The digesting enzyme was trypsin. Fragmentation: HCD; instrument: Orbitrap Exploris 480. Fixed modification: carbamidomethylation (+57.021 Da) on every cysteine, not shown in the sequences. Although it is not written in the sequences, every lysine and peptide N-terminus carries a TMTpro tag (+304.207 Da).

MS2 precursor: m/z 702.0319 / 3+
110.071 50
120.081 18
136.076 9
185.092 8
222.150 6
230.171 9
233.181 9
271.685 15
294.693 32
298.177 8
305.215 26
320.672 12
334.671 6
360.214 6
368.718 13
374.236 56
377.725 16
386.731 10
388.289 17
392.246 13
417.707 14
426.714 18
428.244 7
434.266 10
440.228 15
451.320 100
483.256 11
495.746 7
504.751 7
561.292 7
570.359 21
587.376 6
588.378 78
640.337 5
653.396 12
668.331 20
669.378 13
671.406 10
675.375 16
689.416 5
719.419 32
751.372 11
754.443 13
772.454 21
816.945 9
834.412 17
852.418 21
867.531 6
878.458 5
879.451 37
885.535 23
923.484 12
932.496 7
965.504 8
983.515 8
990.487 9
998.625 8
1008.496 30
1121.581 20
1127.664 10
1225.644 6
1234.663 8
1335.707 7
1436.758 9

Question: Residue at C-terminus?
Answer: Lysine [K].

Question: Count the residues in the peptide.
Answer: Number of residues: 12.

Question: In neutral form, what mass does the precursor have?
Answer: Neutral mass = 3 × (m/z − 1.00728) = 2103.074 Da.

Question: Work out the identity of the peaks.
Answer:
immonium H	110.071
y2^2	294.693
internal PVT	298.177
whole tag	305.215
y3^2	360.214
y4^2	440.228
y1	451.320
y5-18^2	495.746
y5^2	504.751
y6^2	561.292
b3-98	570.359
y2	588.378
a3	640.337
b3	668.331
parent-98^3	669.378
b4-98	671.406
y3	719.419
b4-18	751.372
b5-98	772.454
y11^2	816.945
b5-18	852.418
y4	879.451
b6-98	885.535
b6-18	965.504
b6	983.515
y5-18	990.487
b7-98	998.625
y5	1008.496
y6	1121.581
b8-98	1127.664
b8	1225.644
y7	1234.663
y8	1335.707
y9	1436.758

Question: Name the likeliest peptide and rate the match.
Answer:
1. S[Phospho]PVTTLLECMHK (99%)

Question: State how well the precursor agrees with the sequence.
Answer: The error is -0.8 ppm, given a calculated m/z of 702.0324.